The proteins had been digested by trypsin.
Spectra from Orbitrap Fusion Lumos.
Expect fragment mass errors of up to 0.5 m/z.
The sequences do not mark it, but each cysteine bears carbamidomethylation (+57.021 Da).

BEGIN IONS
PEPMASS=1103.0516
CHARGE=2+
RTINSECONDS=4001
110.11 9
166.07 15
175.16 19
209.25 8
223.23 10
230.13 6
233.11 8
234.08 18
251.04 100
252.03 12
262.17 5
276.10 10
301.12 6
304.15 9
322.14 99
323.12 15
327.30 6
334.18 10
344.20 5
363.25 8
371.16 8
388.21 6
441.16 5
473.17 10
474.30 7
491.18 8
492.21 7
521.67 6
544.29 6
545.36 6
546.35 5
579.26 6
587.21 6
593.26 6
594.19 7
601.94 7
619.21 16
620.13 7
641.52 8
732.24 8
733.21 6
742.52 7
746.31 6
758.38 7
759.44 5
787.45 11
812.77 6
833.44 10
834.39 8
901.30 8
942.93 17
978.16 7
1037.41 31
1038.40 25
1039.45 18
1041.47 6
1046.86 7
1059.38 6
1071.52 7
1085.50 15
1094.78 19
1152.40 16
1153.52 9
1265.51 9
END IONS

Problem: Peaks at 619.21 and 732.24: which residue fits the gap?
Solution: The gap comes to 113.03. The residue that fits is leucine or isoleucine (L/I), residue mass 113.08.

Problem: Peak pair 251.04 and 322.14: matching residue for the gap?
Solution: Measured gap 71.10 versus residue mass 71.04: a match to alanine (A).

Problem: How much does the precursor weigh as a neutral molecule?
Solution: 2204.089 Da, from (m/z − 1.00728) × 2.

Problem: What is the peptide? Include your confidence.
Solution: LHAPYTEQLDGFTLQQSTR, 99%

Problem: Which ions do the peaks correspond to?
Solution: 110.11 (imm H), 175.16 (y1), 233.11 (b2-H2O), 234.08 (b2-NH3), 251.04 (b2), 276.10 (y2), 304.15 (b3-H2O), 322.14 (b3), 363.25 (y3), 473.17 (y4-H2O), 491.18 (y4), 619.21 (y5), 620.13 (y5 13C), 732.24 (y6), 833.44 (y7), 1037.41 (y9), 1038.40 (y9 13C), 1094.78 (prec-NH3²⁺), 1152.40 (y10), 1153.52 (y10 13C), 1265.51 (y11)

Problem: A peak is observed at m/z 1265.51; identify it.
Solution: The signal at m/z 1265.51 is annotated y11: the last 11 residues (LDGFTLQQSTR), charge 1+.

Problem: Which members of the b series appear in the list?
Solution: b2 and b3.

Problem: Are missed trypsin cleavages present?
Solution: Missed sites: 0.